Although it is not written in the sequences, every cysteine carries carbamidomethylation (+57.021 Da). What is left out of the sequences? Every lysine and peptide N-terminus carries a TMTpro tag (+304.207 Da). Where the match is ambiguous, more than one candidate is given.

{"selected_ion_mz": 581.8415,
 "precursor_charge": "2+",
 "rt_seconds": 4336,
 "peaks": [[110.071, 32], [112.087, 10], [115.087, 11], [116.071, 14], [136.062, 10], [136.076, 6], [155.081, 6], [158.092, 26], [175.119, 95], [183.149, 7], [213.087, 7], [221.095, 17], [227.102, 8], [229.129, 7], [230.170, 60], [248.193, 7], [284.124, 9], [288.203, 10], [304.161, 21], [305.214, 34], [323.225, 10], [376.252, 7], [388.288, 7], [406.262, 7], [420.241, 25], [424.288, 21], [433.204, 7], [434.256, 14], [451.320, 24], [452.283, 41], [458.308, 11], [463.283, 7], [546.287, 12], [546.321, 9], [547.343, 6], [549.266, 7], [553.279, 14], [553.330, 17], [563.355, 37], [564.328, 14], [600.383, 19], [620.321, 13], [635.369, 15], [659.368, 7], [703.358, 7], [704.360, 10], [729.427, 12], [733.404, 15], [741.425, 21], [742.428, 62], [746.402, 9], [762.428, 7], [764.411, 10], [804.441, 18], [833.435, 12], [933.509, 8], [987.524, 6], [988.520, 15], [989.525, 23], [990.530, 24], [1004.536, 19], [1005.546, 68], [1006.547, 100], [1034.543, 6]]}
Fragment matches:
175.119,y(1)
305.214,tag ion
158.092,y(1)-NH3
600.383,y(6)
804.441,b(5)
733.404,b(4)
434.256,b(1)
620.321,b(3)
729.427,y(7)
112.087,imm(R-NH3)
229.129,y(2)-NH3
406.262,a(1)
Hits:
1) EEGLALAR (confidence 99%)
Precursor mass error: +0.5 ppm
From protein: GTP-binding protein Rit1 (RIT1, Q92963)
Species: Homo sapiens
Measured neutral mass: 1161.668 Da
Residues the ladder does not order: L6-A7

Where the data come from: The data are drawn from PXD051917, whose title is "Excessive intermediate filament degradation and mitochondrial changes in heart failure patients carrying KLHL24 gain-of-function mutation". The sample is from Homo sapiens. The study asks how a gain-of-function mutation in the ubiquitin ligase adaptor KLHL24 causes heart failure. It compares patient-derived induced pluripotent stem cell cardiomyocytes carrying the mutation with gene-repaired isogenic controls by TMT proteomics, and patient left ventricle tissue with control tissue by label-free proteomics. Protein digestion was performed with trypsin. Mass spectrometer Orbitrap Exploris 480, fragmentation HCD.